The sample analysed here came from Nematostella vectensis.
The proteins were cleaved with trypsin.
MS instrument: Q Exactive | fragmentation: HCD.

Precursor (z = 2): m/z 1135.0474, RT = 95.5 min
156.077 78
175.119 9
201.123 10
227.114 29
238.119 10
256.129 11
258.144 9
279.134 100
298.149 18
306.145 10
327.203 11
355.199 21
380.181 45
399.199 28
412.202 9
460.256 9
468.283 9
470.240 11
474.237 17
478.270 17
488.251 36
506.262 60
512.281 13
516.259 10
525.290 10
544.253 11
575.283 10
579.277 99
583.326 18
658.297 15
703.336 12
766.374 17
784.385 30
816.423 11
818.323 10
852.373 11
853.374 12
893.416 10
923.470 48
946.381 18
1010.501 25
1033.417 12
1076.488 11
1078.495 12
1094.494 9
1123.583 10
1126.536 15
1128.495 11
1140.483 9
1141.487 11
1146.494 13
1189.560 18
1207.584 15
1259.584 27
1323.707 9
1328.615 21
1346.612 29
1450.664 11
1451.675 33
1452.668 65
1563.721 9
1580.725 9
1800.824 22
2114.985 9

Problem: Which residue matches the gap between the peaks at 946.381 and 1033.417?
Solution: Delta = 87.036; match: serine (S) (residue mass 87.032).

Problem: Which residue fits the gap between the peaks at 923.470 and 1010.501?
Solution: Spacing 87.031 -> serine (S), residue mass 87.032.

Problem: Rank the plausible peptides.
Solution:
#1 VYGSHNC[Carbamidomethyl]GASLLSPGWALTAAH | confident

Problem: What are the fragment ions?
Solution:
- y1, 156.077
- y9, 923.470
- y2, 227.114
- b13, 1346.612
- y4, 399.199
- b12, 1259.584
- y10, 1010.501
- int(LSPG), 355.199
- b13-18, 1328.615
- y3, 298.149
- b9, 946.381
- y6, 583.326
- precursor-17^2+, 1126.536
- b6, 658.297
- b11, 1146.494
- y5, 512.281
- b10, 1033.417
- y21-18^2+, 1076.488
- b11-18, 1128.495
- b5, 544.253
- b7, 818.323
- a5, 516.259
- y11, 1123.583
- y13, 1323.707

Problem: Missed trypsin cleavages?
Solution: Missed sites: 0.

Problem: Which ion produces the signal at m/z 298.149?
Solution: The signal at m/z 298.149 is annotated y3: the last 3 residues (AAH), charge 1+.